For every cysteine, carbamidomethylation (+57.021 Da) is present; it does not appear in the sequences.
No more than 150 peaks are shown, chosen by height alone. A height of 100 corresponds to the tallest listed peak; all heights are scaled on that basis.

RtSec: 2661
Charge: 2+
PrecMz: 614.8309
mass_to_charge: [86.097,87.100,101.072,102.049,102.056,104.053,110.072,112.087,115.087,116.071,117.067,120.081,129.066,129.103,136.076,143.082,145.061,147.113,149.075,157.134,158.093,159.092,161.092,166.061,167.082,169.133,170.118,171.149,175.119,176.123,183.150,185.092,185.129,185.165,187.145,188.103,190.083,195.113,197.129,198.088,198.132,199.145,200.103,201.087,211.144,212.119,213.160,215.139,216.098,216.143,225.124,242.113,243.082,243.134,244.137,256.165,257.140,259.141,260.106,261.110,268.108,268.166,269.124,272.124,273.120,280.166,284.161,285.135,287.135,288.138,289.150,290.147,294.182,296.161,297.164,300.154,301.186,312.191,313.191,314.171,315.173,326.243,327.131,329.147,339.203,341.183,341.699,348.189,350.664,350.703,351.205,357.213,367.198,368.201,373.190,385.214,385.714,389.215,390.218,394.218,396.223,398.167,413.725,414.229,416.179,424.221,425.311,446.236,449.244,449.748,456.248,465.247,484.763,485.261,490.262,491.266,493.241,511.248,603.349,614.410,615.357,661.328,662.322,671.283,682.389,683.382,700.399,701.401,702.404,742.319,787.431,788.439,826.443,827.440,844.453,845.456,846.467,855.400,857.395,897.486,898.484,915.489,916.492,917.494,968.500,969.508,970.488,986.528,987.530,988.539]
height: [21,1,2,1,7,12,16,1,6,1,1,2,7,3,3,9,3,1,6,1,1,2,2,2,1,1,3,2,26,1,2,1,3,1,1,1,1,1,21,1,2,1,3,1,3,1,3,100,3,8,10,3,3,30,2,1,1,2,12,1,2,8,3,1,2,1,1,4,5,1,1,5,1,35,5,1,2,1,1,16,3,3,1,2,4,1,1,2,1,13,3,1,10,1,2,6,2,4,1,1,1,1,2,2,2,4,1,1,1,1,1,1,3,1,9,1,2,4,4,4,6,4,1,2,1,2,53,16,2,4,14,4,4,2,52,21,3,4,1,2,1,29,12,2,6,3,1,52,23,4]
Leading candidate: EIAAGSPLTVDR, firm
Modifications: none; Molecular formula: C52H89N15O19; Precursor mass error: +1.1 ppm; Share of listed intensity explained: 78%; Backbone bonds with an ion: 10 of 11; Observed mass: 1227.647 Da; Residues the ladder does not order: E1-I2
Peak assignments:
175.119  y1
290.147  y2
389.215  y3
490.262  y4
603.349  y5
700.399  y6
350.703  y6²⁺
787.431  y7
394.218  y7²⁺
844.453  y8
915.489  y9
986.528  y10
243.134  b2
314.171  b3
158.093  y1-NH3
273.120  y2-NH3
682.389  y6-H2O
341.699  y6-H2O²⁺
826.443  y8-H2O
413.725  y8-H2O²⁺
897.486  y9-H2O
449.244  y9-H2O²⁺
484.763  y10-H2O²⁺
225.124  b2-H2O
296.161  b3-H2O
367.198  b4-H2O
424.221  b5-H2O
511.248  b6-H2O
102.056  a1
215.139  a2
101.072  AG-CO internal
115.087  AA-CO internal
117.067  GS-CO internal
129.066  AG internal
143.082  AA internal
145.061  GS internal
157.134  IA-CO internal
167.082  SP-H2O internal
183.150  PL-CO internal
185.092  SP internal
185.129  IA internal
198.088  AGS-H2O internal
200.103  AAG internal
211.144  PL internal
216.098  AGS internal
242.113  GSP internal
256.165  IAA internal
287.135  AAGS internal
294.182  PLT-H2O internal
312.191  PLT internal
86.097  imm(L/I)
112.087  imm(R-NH3)
87.100  imm(L/I) 13C
176.123  y1 13C
216.143  a2 13C
244.137  b2 13C
288.138  AAGS internal 13C
297.164  b3-H2O 13C
315.173  b3 13C
351.205  y6²⁺ 13C
368.201  b4-H2O 13C
390.218  y3 13C
414.229  y8-H2O²⁺ 13C
449.748  y9-H2O²⁺ 13C
485.261  y10-H2O²⁺ 13C
491.266  y4 13C
701.401  y6 13C
702.404  y6 13C2
788.439  y7 13C
827.440  y8-H2O 13C
845.456  y8 13C
846.467  y8 13C2
898.484  y9-H2O 13C
916.492  y9 13C
917.494  y9 13C2
987.530  y10 13C
988.539  y10 13C2
Likely also present: MQIIACYSNK, charge 2, m/z 614.30; its peaks: y1 147.113, b2 260.106, y3 348.189, b3 373.190, y5 671.283, y6 742.319, y7 855.400

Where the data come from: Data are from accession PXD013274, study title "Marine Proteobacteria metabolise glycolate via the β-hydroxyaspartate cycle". The sample derives from Paracoccus denitrificans PD1222. Experimental condition: strain: PD1222; material: cells; time: mid-exponential phase; extract: SDS lysate, tryptic peptides (SP3). Digestion of the proteins employed trypsin. MS used: Q Exactive.